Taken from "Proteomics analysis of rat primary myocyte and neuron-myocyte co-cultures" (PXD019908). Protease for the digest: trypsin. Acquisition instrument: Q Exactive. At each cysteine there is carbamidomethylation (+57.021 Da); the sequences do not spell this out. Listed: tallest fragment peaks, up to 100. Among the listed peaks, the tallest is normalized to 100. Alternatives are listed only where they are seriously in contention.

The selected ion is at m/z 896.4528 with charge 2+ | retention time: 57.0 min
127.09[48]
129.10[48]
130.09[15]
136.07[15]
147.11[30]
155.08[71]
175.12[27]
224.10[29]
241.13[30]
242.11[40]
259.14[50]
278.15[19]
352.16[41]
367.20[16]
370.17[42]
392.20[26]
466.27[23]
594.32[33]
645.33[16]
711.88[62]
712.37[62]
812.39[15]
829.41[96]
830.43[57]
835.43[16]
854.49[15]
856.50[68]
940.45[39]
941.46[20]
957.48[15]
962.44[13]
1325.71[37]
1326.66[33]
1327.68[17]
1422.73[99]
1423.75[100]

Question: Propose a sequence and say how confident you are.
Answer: GPSQPPTAVQPSGPVNMK 0.99

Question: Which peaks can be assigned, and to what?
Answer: 127.09 [a2], 129.10 [y1-H2O], 130.09 [y1-NH3], 147.11 [y1], 155.08 [b2], 224.10 [b3-H2O], 242.11 [b3], 278.15 [y2], 352.16 [b4-H2O], 367.20 [int. PPTA], 370.17 [b4], 392.20 [y3], 594.32 [int. PPTAVQ], 645.33 [y6], 711.88 [y14++], 812.39 [y8-NH3], 829.41 [y8], 835.43 [b9], 940.45 [y9-NH3], 957.48 [y9], 1325.71 [y13], 1422.73 [y14]